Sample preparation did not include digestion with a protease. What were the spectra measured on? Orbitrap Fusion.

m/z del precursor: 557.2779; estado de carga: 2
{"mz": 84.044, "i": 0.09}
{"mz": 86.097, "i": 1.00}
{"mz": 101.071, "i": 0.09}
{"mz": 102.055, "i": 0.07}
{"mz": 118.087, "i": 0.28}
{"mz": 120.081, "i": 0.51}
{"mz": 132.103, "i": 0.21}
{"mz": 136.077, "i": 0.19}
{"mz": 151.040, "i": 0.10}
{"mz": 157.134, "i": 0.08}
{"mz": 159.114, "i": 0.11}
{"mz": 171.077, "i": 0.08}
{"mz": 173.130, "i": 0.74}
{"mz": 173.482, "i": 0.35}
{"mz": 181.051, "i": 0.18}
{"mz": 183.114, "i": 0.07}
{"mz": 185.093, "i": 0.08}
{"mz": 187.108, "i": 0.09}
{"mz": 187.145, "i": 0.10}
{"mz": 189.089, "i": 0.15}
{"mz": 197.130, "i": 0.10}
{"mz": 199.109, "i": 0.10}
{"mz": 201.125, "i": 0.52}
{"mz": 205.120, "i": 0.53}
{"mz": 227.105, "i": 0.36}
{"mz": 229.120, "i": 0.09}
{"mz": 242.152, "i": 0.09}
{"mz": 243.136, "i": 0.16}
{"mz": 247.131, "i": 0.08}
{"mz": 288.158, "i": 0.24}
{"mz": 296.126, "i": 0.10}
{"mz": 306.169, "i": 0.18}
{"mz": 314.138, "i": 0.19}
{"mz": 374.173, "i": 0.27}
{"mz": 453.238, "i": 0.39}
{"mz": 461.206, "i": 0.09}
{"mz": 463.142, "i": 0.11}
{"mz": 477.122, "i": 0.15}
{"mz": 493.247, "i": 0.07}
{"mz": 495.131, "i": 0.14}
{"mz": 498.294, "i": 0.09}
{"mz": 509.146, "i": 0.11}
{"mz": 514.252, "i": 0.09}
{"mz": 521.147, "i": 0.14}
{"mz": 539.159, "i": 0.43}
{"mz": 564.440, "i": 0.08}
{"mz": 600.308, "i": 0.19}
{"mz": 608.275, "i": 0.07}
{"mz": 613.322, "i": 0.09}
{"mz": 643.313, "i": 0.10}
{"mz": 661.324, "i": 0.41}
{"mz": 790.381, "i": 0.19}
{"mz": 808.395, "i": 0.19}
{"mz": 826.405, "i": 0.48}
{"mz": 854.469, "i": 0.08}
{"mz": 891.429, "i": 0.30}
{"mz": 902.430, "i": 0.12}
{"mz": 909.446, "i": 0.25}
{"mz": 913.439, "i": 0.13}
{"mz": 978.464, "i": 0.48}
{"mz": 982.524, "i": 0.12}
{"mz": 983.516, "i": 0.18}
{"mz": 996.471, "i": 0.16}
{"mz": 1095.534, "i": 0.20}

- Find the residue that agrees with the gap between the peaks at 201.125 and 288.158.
  The gap comes to 87.033. The residue that fits is serine (S), residue mass 87.032.

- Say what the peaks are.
  * 118.087 = y1 +V
* 205.120 = y2 +S
* 306.169 = y3 +T
* 453.238 = y4 +F
* 600.308 = y5 +F
* 826.405 = y7 +PE
* 913.439 = y8 +S
* 201.125 = b2 +SL
* 288.158 = b3 +S
* 514.252 = b5 +PE
* 661.324 = b6 +F
* 808.395 = b7 +F
* 909.446 = b8 +T
* 996.471 = b9 +S
* 187.108 = y2-H2O
* 183.114 = b2-H2O
* 643.313 = b6-H2O
* 790.381 = b7-H2O
* 891.429 = b8-H2O
* 978.464 = b9-H2O
* 173.130 = a2
* 171.077 = internal TS-H2O
* 185.093 = internal SP
* 189.089 = internal TS
* 199.109 = internal PE-CO
* 227.105 = internal PE
* 296.126 = internal SPE-H2O
* 314.138 = internal SPE
* 374.173 = internal PEF
* 461.206 = internal SPEF
* 84.044 = imm(E-H2O)
* 86.097 = imm(L/I)
* 102.055 = imm(E)
* 120.081 = imm(F)

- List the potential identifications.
  SLSPEFFTSV
Match confidence: firm
Close rivals: none